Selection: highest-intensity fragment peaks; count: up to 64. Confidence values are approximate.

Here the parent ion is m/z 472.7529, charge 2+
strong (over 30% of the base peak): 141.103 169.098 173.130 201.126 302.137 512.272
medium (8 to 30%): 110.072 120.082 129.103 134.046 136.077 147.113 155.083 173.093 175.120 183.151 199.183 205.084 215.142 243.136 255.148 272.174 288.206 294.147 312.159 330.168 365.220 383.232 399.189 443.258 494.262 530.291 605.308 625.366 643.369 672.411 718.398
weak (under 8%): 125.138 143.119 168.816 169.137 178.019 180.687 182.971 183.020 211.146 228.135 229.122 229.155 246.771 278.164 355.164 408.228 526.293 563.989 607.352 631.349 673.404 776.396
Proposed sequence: TVELSIPAD [99%]
Mods: none
Molecular formula: C41H69N9O16
Precursor error: +5.3 ppm
Backbone bonds with an ion: 7 of 8
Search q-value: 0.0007
Protein match: Acetyl-CoA carboxylase 1 (ACACA, Q13085)
Position in protein: 1992-2000
Taxon: Homo sapiens
Precursor neutral mass: 943.491 Da
Termini: one end was not made by the enzyme
Interpreted peaks: 134.046 (y1), 205.084 (y2), 302.137 (y3), 201.126 (b2), 330.168 (b3), 443.258 (b4), 530.291 (b5), 643.369 (b6), 312.159 (b3-H2O), 512.272 (b5-H2O), 625.366 (b6-H2O), 173.130 (a2), 141.103 (internal PA-CO), 169.098 (internal PA), 183.151 (internal IP-CO), 211.146 (internal IP), 215.142 (internal EL-CO), 229.122 (internal VE), 243.136 (internal EL)

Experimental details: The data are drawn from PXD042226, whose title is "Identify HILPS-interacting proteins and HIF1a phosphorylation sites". Sample species: Homo sapiens. The sample: material: RNA pull-down eluate; treatment: bait: biotinylated sense HILPS RNA. The proteins had been digested by trypsin. Spectra were recorded on Q Exactive using HCD fragmentation.